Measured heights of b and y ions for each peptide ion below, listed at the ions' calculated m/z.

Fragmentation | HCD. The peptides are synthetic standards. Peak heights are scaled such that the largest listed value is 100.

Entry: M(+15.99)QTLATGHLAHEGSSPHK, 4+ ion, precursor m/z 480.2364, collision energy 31
147.113 45 y_1
191.116 34 y_3++
234.632 2 y_4++
276.101 33 b_2
278.148 2 y_5++
284.172 12 y_2
306.659 2 y_6++
371.180 10 y_7++
377.149 14 b_3
381.224 28 y_3
393.198 3 b_11+++
400.535 25 y_11+++
419.543 17 y_12+++
428.703 10 b_8++
439.709 22 y_8++
453.225 52 y_13+++
468.257 9 y_4
475.228 18 y_9++
476.904 70 y_14+++
490.233 9 b_4
513.240 3 b_15+++
514.599 25 y_15+++
520.763 7 b_10++
531.770 37 y_10++
548.281 25 y_16+++
555.289 26 y_5
589.293 9 b_11++
600.299 28 y_11++
612.310 65 y_6
628.810 57 y_12++
679.334 57 y_13++
714.853 100 y_14++
741.353 29 y_7
769.357 8 b_15++
771.395 11 y_15++
878.411 10 y_8
949.449 13 y_9
1040.519 3 b_10
1062.533 8 y_10

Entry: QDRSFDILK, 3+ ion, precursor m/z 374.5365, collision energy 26
147.113 100 y_1
187.144 3 y_3++
260.197 83 y_2
318.192 3 y_5++
373.281 42 y_3
400.194 5 b_3
439.758 8 y_7++
488.308 60 y_4
497.272 23 y_8++
634.294 3 b_5
635.376 11 y_5
749.321 20 b_6
862.405 8 b_7

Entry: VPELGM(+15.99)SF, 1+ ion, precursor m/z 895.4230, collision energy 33
197.128 48 b_2
253.118 27 y_2
326.171 100 b_3
439.255 52 b_4
496.277 26 b_5
570.259 29 y_5
643.312 44 b_6
730.344 19 b_7
796.355 84 y_7

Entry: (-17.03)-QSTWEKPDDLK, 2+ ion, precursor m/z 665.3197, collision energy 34
147.113 100 y_1
199.071 8 b_2
260.197 70 y_2
300.119 4 b_3
358.203 3 y_6++
375.224 25 y_3
486.198 39 b_4
490.251 10 y_4
515.764 7 y_8++
566.288 3 y_9++
587.304 96 y_5
615.241 8 b_5
715.398 44 y_6
743.336 3 b_6
844.441 26 y_7
955.416 7 b_8
1030.520 6 y_8
1070.443 25 b_9

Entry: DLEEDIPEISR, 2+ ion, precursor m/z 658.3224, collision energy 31
175.119 16 y_1
229.118 29 b_2
301.169 7 y_5++
358.161 11 b_3
375.235 7 y_3
487.203 5 b_4
504.278 5 y_4
601.330 100 y_5
602.230 8 b_5
714.414 22 y_6
829.441 24 y_7
958.484 34 y_8
1087.527 20 y_9

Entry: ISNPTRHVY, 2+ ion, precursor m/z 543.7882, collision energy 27
182.081 5 y_1
201.123 14 b_2
281.150 15 y_2
315.166 8 b_3
386.709 21 y_6++
403.717 36 b_7++
418.208 6 y_3
443.730 64 y_7++
453.251 100 b_8++
487.246 62 y_8++
574.310 4 y_4
669.368 8 b_6
675.357 6 y_5
772.410 88 y_6
806.427 41 b_7
886.453 25 y_7
905.495 2 b_8
973.485 25 y_8

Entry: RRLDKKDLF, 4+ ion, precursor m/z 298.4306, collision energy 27
157.108 7 b_2++
166.086 73 y_1
213.650 2 b_3++
266.508 16 b_6+++
271.164 100 b_4++
293.504 5 y_7+++
304.851 58 b_7+++
313.210 3 b_2
335.211 21 b_5++
342.545 30 b_8+++
399.259 40 b_6++
439.753 5 y_7++
456.772 75 b_7++
541.320 12 b_4

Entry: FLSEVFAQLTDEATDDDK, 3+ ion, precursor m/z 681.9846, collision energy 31
147.113 42 y_1
189.087 37 y_3++
261.160 100 b_2
262.140 67 y_2
348.192 23 b_3
377.167 50 y_3
477.234 29 b_4
492.194 17 y_4
576.303 46 b_5
593.241 25 y_5
664.278 29 y_6
723.371 62 b_6
793.321 27 y_7
892.397 15 y_16++
908.348 33 y_8
922.467 38 b_8
1009.396 48 y_9

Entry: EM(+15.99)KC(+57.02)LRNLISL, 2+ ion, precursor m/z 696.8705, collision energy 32
132.102 39 y_1
219.134 100 y_2
277.085 18 b_2
474.723 37 b_7++
531.265 64 b_8++
558.832 30 y_9++
587.807 41 b_9++
715.446 22 y_6
828.530 34 y_7
988.561 91 y_8
1061.523 33 b_8
1116.656 89 y_9
1174.607 30 b_9

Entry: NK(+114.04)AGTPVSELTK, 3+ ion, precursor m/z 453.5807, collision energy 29
147.113 19 y_1
248.160 19 y_2
293.651 1 b_5++
342.177 7 b_6++
357.188 13 b_2
361.245 14 y_3
387.224 48 y_7++
428.225 7 b_3
485.247 4 b_4
490.287 8 y_4
577.319 100 y_5
586.294 39 b_5
676.388 31 y_6
683.347 1 b_6
773.440 27 y_7
931.509 2 y_9

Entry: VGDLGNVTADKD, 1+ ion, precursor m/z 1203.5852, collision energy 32
157.097 5 b_2
262.140 39 y_2
272.124 53 b_3
377.167 30 y_3
385.208 14 b_4
442.230 20 b_5
448.204 28 y_4
549.251 100 y_5
556.273 64 b_6
648.320 33 y_6
655.341 50 b_7
756.389 16 b_8
762.363 16 y_7
819.384 31 y_8
827.426 10 b_9
932.468 40 y_9
942.453 15 b_10
1047.495 10 y_10
1070.548 8 b_11
1104.517 10 y_11